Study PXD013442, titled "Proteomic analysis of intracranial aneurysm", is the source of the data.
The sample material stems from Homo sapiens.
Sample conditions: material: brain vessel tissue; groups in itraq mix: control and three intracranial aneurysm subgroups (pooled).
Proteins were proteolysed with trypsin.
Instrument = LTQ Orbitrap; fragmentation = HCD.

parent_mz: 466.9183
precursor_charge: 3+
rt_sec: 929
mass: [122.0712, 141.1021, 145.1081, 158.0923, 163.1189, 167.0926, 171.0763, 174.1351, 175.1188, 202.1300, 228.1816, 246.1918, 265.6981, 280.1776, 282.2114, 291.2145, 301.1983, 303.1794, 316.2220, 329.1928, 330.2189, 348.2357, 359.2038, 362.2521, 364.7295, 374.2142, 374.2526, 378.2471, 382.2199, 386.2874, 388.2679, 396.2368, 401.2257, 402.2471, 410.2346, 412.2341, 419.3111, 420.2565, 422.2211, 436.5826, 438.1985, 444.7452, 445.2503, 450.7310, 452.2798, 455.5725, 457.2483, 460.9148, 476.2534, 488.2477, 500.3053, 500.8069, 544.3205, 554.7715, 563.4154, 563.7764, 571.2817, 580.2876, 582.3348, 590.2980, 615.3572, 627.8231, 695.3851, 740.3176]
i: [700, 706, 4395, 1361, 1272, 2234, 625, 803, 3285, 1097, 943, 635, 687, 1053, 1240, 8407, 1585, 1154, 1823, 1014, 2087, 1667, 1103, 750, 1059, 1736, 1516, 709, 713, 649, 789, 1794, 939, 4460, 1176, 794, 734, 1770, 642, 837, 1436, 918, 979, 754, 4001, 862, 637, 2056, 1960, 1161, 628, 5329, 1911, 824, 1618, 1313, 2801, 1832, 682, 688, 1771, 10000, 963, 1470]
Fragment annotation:
tag ion	145.1081
b(2)(2+)	265.6981
y(1)	291.2145
b(3)(2+)	330.2189
b(4)-H2O(2+)	401.2257
y(2)-H2O	402.2471
b(4)(2+)	410.2346
y(2)	420.2565
precursor-H2O(3+)	460.9148
b(6)(2+)	554.7715
y(6)(2+)	571.2817
y(3)	580.2876
y(4)	740.3176
Putative peptide: (itraq4)-LK(itraq4)EC(cam)C(cam)EK(itraq4)
Estimated probability: 0.95
Precursor error: -3.0 ppm | Explained intensity: 31% | Neutral mass: 1397.733 Da | Residues the ladder does not order: none